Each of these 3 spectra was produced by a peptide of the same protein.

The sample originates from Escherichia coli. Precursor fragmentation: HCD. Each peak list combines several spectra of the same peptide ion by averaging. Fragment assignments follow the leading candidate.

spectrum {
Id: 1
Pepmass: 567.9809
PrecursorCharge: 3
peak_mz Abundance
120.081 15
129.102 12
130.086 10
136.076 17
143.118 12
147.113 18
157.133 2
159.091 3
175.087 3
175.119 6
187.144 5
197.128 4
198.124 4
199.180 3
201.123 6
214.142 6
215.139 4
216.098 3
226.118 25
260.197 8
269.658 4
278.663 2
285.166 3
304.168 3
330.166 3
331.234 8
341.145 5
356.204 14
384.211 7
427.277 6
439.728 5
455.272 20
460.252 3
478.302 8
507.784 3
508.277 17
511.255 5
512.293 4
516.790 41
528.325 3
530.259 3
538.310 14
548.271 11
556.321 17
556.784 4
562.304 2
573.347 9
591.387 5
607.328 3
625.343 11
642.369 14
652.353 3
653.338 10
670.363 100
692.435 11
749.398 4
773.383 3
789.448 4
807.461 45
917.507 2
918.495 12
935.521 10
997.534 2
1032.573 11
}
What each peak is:
147.113,y1 +K
260.197,y2 +I
331.234,y3 +A
478.302,y4 +F
591.387,y5 +L
692.435,y6 +T
807.461,y7 +N(deam)
935.521,y8 +Q
1032.573,y9 +P
516.790,y9²⁺
285.166,b2 +RQ
356.204,b3 +A
455.272,b4 +V
556.321,b5 +T
278.663,b5²⁺
670.363,b6 +N
384.211,b7²⁺ +P
129.102,y1-H2O
130.086,y1-NH3
789.448,y7-H2O
917.507,y8-H2O
918.495,y8-NH3
507.784,y9-H2O²⁺
508.277,y9-NH3²⁺
538.310,b5-H2O
269.658,b5-H2O²⁺
652.353,b6-H2O
653.338,b6-NH3
749.398,b7-H2O
439.728,b8-NH3²⁺
427.277,a4
528.325,a5
642.369,a6
562.304,precursor-NH3³⁺
187.144,internal TL-CO
197.128,internal TL-H2O
198.124,internal PQ-CO
201.123,internal VT
215.139,internal TL
216.098,internal TN
226.118,internal PQ
330.166,internal N(deam)TL
341.145,internal PQN(deam)
120.081,imm F
Sequence: RQAVTNPQN(deam)TLFAIK, 0.99

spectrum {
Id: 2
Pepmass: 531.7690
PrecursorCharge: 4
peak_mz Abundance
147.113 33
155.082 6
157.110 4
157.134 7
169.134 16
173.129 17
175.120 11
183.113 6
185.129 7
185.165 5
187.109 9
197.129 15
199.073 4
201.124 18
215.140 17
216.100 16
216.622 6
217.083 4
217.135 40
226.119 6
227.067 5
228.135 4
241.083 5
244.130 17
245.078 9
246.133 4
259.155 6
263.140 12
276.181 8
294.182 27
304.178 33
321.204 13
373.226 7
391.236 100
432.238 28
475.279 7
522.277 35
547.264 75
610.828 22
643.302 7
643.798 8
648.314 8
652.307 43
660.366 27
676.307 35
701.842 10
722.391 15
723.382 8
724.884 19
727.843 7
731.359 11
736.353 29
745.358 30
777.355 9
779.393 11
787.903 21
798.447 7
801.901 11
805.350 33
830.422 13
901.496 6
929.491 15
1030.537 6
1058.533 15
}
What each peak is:
147.113,y1 +K
294.182,y2 +F
391.236,y3 +P
522.277,y4 +M
722.391,y6 +SI
610.828,y10²⁺
660.366,y11²⁺ +V
724.884,y12²⁺ +E
304.178,b2 +RF
432.238,b3 +Q
216.622,b3²⁺
547.264,b4 +D
676.307,b5 +E
805.350,b6 +E
652.307,b10²⁺
701.842,b11²⁺ +V
745.358,b12²⁺ +S
801.901,b13²⁺ +I
373.226,y3-H2O
643.302,b10-H2O²⁺
643.798,b10-NH3²⁺
736.353,b12-H2O²⁺
276.181,a2
648.314,a5
777.355,a6
173.129,internal SI-CO
183.113,internal SI-H2O
187.109,internal VS
201.124,internal SI
217.083,internal DE-CO
227.067,internal DE-H2O
228.135,internal VQ
245.078,internal DE
723.382,y6 13C
Sequence: RFQDEEVQRDVSIMPFK, 0.99

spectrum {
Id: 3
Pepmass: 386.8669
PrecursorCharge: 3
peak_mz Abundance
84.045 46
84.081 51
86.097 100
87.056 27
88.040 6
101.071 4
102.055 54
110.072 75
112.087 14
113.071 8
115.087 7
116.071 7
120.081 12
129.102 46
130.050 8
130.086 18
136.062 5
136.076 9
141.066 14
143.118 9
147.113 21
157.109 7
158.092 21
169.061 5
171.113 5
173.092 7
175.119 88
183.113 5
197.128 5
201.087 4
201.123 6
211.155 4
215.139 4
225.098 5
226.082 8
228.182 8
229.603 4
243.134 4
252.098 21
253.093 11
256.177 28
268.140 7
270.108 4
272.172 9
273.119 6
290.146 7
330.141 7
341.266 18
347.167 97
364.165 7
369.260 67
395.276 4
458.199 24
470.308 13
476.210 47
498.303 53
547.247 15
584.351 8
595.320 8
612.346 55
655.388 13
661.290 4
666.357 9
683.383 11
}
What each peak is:
175.119,y1 +R
290.146,y2 +D
347.167,y3 +G
476.210,y4 +E
547.247,y5 +A
661.290,y6 +N
256.177,b2 +RV
369.260,b3 +L
498.303,b4 +E
612.346,b5 +N
683.383,b6 +A
157.109,y1-H2O
158.092,y1-NH3
273.119,y2-NH3
330.141,y3-NH3
458.199,y4-H2O
229.603,y4-H2O²⁺
120.081,b2-NH3²⁺
595.320,b5-NH3
666.357,b6-NH3
228.182,a2
341.266,a3
470.308,a4
584.351,a5
655.388,a6
173.092,internal AE-CO
201.087,internal AE
215.139,internal LE-CO
243.134,internal LE
84.045,imm E-H2O
86.097,imm L/I
87.056,imm N
88.040,imm D
102.055,imm E
112.087,imm R-NH3
Sequence: RVLENAEGDR, 0.99

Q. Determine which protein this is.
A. Chaperone protein DnaK (dnaK, P0A6Y8).

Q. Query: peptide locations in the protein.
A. RVLENAEGDR (25-34), RQAVTNPQNTLFAIK (56-70), RFQDEEVQRDVSIMPFK (76-92).

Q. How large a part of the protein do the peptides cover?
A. 42 of 638 residues (7%).